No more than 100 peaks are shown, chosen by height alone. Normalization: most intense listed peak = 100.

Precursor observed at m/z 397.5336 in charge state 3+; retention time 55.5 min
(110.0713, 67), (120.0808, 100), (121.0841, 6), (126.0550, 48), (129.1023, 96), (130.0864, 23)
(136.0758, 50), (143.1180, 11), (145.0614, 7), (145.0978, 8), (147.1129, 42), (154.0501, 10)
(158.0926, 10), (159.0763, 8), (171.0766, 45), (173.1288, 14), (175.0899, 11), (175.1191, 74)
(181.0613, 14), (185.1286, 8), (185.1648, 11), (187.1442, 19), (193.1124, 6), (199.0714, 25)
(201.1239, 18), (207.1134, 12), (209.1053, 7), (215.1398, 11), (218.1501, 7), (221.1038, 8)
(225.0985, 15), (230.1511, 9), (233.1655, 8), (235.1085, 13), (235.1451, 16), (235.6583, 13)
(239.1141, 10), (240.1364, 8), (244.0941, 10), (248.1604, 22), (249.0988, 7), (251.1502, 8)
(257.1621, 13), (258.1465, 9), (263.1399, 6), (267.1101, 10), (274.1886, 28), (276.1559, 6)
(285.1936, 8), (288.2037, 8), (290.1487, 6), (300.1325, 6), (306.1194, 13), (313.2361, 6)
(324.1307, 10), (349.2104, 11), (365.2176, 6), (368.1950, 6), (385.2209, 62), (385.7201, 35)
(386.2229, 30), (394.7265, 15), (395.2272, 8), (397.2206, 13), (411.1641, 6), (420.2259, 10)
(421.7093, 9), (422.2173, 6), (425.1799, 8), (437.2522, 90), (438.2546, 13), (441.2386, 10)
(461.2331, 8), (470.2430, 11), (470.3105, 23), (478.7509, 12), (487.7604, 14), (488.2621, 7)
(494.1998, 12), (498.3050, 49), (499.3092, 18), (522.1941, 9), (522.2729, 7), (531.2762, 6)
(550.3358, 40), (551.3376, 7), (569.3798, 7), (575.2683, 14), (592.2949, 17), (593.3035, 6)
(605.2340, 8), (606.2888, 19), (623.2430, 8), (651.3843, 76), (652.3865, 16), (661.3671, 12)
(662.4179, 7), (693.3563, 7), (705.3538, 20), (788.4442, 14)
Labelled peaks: y1 +R (175.1191) | y2 +V (274.1886) | y3 +Y (437.2522) | y4 +I (550.3358) | y5 +T (651.3843) | y6 +H (788.4442) | y6 2+ (394.7265) | y8 2+ +GE (487.7604) | y9 2+ +S (531.2762) | y1-NH3 (158.0926) | y2-NH3 (257.1621) | y3-NH3 (420.2259) | y8-H2O 2+ (478.7509) | y9-H2O 2+ (522.2729) | b2-H2O (199.0714) | b5-H2O (522.1941) | b6-H2O (623.2430) | internal GEH-H2O (306.1194) | internal GEH (324.1307) | internal SGEH (411.1641) | internal GEHT (425.1799) | immonium H (110.0713) | immonium Y (136.0758) | y6 2+ isotope (395.2272) | y3 isotope (438.2546) | y8 2+ isotope (488.2621) | y4 isotope (551.3376) | y5 isotope (652.3865)
Assignment: ESGEHTIYVR - 99%
Modified residues: none | Bond coverage: 8 of 9 | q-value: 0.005 | Precursor neutral mass: 1189.579 Da

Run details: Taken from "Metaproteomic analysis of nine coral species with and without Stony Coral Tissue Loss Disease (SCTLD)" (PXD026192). Coral skeleton with tissue was lysed in 5% SDS by brushing and tip sonication, then reduced (DTT), alkylated (CAA) and trypsin-digested on micro S-traps; label-free bottom-up LC-MS/MS on an Orbitrap Fusion Lumos. Conditions of this sample: organism: Diploria labyrinthiformis; material: coral nubbin (tissue with skeleton). Digest: trypsin. Spectra from Orbitrap Fusion Lumos.